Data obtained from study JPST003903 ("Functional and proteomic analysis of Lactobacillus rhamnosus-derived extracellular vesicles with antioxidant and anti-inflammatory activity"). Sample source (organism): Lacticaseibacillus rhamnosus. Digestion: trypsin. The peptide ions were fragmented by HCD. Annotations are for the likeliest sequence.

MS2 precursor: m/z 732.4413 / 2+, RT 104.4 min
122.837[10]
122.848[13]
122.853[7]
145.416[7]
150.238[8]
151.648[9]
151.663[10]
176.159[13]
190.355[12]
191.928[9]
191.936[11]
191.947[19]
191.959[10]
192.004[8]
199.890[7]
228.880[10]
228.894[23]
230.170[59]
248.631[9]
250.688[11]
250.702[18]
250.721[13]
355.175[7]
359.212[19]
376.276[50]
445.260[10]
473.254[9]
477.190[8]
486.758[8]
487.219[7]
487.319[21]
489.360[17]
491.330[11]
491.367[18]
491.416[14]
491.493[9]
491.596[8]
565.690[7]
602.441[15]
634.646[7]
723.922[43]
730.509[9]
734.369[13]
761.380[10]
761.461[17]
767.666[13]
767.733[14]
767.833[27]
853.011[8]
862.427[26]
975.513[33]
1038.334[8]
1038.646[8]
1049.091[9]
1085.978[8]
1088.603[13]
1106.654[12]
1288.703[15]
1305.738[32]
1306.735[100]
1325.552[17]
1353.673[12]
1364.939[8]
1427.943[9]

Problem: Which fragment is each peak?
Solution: {"tag ion": 230.170, "b1": 359.212, "y1": 376.276, "a2": 445.260, "b2": 473.254, "y2": 489.360, "y3": 602.441, "p-NH3^2": 723.922, "y4": 730.509, "b4": 734.369, "b5": 862.427, "b6": 975.513, "b7": 1088.603}

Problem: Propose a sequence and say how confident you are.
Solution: [+229.1629]-ENFNQLLK[+229.1629]
Reliability: fairly confident, 90%

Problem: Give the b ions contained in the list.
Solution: b1, b2, b4, b5, b6 and b7.

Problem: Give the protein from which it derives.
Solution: Uncharacterized protein (BWR10_09175, A0A0J6TR86), residues 68 to 75.

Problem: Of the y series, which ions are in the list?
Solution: y1, y2, y3 and y4.

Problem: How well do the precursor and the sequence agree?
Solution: With a calculated m/z of 732.4348, the error comes to +8.9 ppm.